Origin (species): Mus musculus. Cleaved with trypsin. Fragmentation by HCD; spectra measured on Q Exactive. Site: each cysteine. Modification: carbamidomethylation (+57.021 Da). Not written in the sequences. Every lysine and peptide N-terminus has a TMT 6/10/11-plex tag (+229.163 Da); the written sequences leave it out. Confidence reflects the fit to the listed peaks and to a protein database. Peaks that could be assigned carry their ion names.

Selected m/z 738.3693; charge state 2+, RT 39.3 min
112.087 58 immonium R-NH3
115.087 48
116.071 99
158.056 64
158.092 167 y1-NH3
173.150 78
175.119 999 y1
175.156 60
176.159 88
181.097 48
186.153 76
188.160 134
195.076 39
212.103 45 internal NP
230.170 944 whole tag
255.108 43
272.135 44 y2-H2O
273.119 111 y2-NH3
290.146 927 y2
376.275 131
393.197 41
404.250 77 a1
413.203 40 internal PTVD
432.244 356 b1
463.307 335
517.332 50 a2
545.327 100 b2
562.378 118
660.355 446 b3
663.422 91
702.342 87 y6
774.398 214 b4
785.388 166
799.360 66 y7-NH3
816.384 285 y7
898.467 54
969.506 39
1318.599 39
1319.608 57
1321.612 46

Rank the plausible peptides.
W(ox)IDNPTVDDR
Assignment confidence: 90%

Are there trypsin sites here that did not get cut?
None present.

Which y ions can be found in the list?
y1, y2, y6 and y7.